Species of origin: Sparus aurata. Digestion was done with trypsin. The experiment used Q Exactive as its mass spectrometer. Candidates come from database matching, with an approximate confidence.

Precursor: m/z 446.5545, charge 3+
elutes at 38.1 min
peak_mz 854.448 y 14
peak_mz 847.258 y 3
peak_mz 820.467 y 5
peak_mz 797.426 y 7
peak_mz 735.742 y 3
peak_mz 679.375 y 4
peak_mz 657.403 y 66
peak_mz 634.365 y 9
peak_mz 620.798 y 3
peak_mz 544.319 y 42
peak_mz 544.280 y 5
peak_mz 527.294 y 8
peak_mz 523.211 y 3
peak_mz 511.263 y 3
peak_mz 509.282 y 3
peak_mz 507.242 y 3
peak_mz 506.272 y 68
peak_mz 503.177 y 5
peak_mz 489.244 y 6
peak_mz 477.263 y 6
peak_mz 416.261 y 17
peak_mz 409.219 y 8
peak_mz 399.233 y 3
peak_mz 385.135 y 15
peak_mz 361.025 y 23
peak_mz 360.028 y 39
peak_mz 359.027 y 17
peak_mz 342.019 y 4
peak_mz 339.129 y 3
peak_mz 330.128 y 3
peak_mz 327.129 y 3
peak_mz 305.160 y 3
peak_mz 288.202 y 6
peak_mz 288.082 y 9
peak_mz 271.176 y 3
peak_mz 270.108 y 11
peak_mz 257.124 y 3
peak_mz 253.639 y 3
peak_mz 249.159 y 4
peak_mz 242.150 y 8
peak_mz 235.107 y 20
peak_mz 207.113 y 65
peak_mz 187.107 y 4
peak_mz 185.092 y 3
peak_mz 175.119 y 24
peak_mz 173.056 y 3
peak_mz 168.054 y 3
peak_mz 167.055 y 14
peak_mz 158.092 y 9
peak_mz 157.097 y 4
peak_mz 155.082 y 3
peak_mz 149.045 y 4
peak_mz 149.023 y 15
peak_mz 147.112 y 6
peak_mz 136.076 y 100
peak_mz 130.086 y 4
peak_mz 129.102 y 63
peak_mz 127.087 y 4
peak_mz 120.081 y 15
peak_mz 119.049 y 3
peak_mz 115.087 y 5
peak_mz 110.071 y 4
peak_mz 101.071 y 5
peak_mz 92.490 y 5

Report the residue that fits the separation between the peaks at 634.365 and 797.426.
Delta = 163.061; match: tyrosine (Y) (residue mass 163.063).

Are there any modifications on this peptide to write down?
Modifications to report: none.

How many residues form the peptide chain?
Length: 12 residues.

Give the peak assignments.
F immonium = 120.08, a2 = 127.09, Y immonium = 136.08, b2 = 155.08, y1-NH3 = 158.09, y1 = 175.12, y4++ = 253.64, b3 = 270.11, internal-GDD = 288.08, y2-NH3 = 305.16, internal-DDV = 330.13, b4 = 385.14, y3 = 409.22, y8++ = 477.26, y4-NH3 = 489.24, y4 = 506.27, b6-H2O = 523.21, y11++ = 620.80, y5 = 634.37, y6 = 797.43, y7 = 854.45

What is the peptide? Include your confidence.
PGDDVGYKPSFR
ID confidence: almost certain
Runners-up: none close